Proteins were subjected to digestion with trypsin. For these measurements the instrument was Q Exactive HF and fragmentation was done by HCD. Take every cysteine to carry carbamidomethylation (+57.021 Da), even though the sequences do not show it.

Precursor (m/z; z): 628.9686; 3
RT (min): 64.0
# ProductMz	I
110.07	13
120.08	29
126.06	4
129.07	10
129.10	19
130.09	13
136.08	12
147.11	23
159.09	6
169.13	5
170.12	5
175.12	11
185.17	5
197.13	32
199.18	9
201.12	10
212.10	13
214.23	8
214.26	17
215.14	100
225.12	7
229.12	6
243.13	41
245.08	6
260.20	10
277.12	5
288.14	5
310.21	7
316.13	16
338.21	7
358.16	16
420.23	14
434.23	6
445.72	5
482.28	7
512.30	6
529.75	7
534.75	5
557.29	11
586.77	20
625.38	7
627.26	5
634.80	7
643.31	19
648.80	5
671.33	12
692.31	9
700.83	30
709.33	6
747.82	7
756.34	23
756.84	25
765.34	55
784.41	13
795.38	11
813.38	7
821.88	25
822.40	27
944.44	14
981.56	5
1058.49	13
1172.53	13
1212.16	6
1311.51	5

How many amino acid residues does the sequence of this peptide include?
15 residues long.

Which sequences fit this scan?
EIIEDLNNCLNHCIK
Posterior probability: 99%

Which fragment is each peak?
y1 at 147.11, y2 at 260.20, y3 at 420.23, y4 at 557.29, y5 at 671.33, y6 at 784.41, y7 at 944.44, y8 at 1058.49, y8++ at 529.75, y9 at 1172.53, y9++ at 586.77, y10++ at 643.31, y11++ at 700.83, y12++ at 765.34, y13++ at 821.88, b2 at 243.13, y1-H2O at 129.10, y1-NH3 at 130.09, y10-NH3++ at 634.80, y11-NH3++ at 692.31, y12-H2O++ at 756.34, y12-NH3++ at 756.84, y13-NH3++ at 813.38, b2-H2O at 225.12, b3-H2O at 338.21, a2 at 215.14, internal DL-CO at 201.12, internal DL at 229.12, internal ED at 245.08, internal IED at 358.16, imm(H) at 110.07